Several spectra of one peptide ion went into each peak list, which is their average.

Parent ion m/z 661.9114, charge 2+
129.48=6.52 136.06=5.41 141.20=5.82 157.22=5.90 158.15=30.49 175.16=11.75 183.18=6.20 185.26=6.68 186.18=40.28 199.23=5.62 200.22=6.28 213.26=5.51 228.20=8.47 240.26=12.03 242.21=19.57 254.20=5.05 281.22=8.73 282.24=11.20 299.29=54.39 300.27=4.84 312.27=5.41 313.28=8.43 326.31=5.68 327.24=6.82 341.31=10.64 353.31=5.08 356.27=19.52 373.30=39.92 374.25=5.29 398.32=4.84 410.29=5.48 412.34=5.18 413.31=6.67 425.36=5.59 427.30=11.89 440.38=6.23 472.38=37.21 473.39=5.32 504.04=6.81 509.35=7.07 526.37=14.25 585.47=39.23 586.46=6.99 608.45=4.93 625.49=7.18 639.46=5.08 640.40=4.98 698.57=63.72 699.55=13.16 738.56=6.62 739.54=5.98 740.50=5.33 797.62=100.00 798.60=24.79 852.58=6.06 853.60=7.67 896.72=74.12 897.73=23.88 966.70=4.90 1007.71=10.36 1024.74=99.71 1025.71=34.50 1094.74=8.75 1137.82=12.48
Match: NAIQVVILVPTR (confidence 99%)
Chemical formula: C60H107N17O16
Matched peaks: 175.16 = y1 +R, 373.30 = y3 +PT, 472.38 = y4 +V, 585.47 = y5 +L, 698.57 = y6 +I, 797.62 = y7 +V, 896.72 = y8 +V, 1024.74 = y9 +Q, 1137.82 = y10 +I, 186.18 = b2 +NA, 299.29 = b3 +I, 427.30 = b4 +Q, 526.37 = b5 +V, 625.49 = b6 +V, 738.56 = b7 +I, 157.22 = y1-H2O, 356.27 = y3-NH3, 1007.71 = y9-NH3, 281.22 = b3-H2O, 282.24 = b3-NH3, 410.29 = b4-NH3, 509.35 = b5-NH3, 608.45 = b6-NH3, 158.15 = a2, 374.25 = y3 M+1, 473.39 = y4 M+1, 586.46 = y5 M+1, 699.55 = y6 M+1, 798.60 = y7 M+1, 897.73 = y8 M+1, 1025.71 = y9 M+1

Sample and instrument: This sample is of Zea mays origin. Peptides were fragmented with HCD. Fragment m/z values are accurate only to about 0.5.